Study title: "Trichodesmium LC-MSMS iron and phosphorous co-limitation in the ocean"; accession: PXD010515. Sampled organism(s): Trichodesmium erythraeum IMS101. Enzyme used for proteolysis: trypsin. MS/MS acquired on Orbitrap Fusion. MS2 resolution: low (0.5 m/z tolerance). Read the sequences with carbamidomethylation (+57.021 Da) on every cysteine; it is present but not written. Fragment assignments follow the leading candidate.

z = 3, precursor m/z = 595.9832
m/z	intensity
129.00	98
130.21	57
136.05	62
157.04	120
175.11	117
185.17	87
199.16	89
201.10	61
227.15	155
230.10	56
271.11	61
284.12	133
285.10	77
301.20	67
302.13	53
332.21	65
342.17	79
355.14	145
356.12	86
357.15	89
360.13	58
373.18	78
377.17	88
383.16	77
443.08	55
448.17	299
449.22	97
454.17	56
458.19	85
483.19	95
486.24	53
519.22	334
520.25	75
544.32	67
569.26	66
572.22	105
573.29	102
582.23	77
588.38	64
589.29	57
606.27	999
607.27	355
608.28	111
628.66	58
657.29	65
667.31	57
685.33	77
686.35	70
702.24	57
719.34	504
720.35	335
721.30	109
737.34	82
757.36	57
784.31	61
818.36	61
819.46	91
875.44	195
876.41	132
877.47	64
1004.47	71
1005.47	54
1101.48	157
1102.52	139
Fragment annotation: 175.11 is y1+ +R | 377.17 is y3+ +AM | 448.17 is y4+ +A | 519.22 is y5+ +A | 606.27 is y6+ +S | 719.34 is y7+ +I | 818.36 is y8+ +V | 875.44 is y9+ +G | 1004.47 is y10+ +E | 1101.48 is y11+ +P | 185.17 is b2+ +AL | 373.18 is b4+ +MG | 486.24 is b5+ +I | 685.33 is b8+ +GAA | 355.14 is b4-H2O+ | 667.31 is b8-H2O+ | 458.19 is a5+ | 657.29 is a8+ | 157.04 is y1-H2O+ or a2+ | 449.22 is y4+ iso1 | 520.25 is y5+ iso1 | 607.27 is y6+ iso1 | 876.41 is y9+ iso1 | 1005.47 is y10+ iso1 | 1102.52 is y11+ iso1
What it could be: {"ALMGIGAAPEGVISAAAMR": "99%"}
Mass error: +0.0 ppm
Explained intensity: 58%
Backbone bonds with an ion: 13 of 18
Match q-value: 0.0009
Precursor neutral mass: 1784.928 Da
Cleavage: one end was not made by the enzyme